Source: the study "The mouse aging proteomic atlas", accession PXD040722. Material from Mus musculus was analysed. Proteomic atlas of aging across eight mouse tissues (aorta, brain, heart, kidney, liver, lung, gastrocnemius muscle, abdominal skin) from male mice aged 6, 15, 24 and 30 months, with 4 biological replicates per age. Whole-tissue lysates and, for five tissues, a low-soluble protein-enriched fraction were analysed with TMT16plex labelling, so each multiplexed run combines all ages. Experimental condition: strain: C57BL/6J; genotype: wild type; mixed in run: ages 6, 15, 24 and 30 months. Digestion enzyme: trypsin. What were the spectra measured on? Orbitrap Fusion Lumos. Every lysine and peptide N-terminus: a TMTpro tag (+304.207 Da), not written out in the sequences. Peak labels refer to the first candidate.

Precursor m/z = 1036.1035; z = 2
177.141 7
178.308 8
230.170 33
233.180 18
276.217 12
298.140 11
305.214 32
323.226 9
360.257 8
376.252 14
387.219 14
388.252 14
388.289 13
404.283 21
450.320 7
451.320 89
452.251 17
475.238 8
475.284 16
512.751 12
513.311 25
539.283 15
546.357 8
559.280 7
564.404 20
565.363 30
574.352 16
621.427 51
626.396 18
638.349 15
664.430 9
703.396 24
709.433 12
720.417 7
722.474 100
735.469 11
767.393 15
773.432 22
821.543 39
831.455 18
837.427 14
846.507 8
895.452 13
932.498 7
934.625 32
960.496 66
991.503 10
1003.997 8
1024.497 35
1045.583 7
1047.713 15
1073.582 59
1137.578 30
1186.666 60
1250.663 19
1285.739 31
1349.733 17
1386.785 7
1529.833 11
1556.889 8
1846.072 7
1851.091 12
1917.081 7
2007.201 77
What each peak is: 722.474 is y4, 451.320 is y1, 960.496 is b6-CH4SO, 1186.666 is b8-CH4SO, 1073.582 is b7-CH4SO, 621.427 is y3, 821.543 is y5, 1024.497 is b6, 934.625 is y6, 305.214 is cleaved tag, 1285.739 is b9-CH4SO, 1137.578 is b7, 703.396 is b4-CH4SO, 564.404 is y2, 1250.663 is b8, 831.455 is b5-CH4SO, 1349.733 is b9, 452.251 is b1, 475.284 is b2-CH4SO, 574.352 is b3-CH4SO, 767.393 is b4, 1047.713 is y7, 638.349 is b3, 539.283 is b2, 895.452 is b5, 1556.889 is b12-CH4SO, 1386.785 is b10-CH4SO
ID: M(ox)SVEQEILVTGIK (0.99)
Modifications: oxidation on M1 | Formula: C79[13C]14H161N17[15N]4O28S | Calculated mass: 2070.1892 Da | Bonds covered: 12 of 12 | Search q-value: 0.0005 | From protein: ATP synthase F(1) complex catalytic subunit beta, mitochondrial (Atp5f1b, P56480) | Species: Mus musculus | Stretches of unproven order: none